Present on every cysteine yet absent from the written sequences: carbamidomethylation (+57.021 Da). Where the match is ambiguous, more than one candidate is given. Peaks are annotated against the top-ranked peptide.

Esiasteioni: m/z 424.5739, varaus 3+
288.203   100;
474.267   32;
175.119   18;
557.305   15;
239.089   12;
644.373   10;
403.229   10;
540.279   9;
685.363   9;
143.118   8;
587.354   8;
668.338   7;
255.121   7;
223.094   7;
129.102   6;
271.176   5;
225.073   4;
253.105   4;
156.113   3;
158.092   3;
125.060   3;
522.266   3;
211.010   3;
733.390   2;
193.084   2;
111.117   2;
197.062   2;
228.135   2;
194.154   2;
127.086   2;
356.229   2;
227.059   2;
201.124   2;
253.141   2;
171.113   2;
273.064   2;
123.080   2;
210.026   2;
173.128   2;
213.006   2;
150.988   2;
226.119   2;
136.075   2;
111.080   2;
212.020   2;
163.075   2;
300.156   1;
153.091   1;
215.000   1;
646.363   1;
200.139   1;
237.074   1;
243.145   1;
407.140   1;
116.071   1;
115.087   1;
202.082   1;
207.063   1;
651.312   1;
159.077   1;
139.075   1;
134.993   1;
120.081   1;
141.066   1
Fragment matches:
143.118 → internal GI-CO
158.092 → y1-NH3
171.113 → internal GI
173.128 → internal LS-CO
175.119 → y1
200.139 → internal NL-CO
201.124 → internal LS
202.082 → internal SN
226.119 → b2-NH3
228.135 → internal NL
243.145 → b2
271.176 → y2-NH3
288.203 → y2
300.156 → internal IAD
356.229 → b3
403.229 → y3
474.267 → y4
540.279 → b5-NH3
557.305 → b5
587.354 → y5
644.373 → y6
668.338 → b7-NH3
685.363 → b7
Candidate sequences:
1. KNLSNAGIADIR | 0.99
PTMs: none
Molecular formula: C53H94N18O18
Calculated monoisotopic mass: 1270.6993 Da
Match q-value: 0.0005
Protein match: Small ribosomal subunit protein uS3 (rpsC, Q31L13)
Neutral mass: 1270.700 Da

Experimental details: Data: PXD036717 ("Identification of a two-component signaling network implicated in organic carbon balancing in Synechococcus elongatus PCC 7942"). The origin of the sample is Synechococcus elongatus PCC 7942 = FACHB-805. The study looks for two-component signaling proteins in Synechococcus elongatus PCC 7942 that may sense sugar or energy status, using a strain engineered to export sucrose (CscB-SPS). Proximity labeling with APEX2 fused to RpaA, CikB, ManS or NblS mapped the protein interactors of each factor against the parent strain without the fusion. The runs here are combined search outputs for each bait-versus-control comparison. Conditions of this sample: strain: PCC 7942; material: cells; genotype: sucrose export strain (CscB-SPS); extract: streptavidin-enriched biotinylated proteins; comparison: NblS-APEX2 bait versus parent strain without fusion. The peptides come from proteins digested with trypsin. Instrument = Q Exactive. Where isotope peaks gave a fragment's charge, it was converted to its singly charged m/z.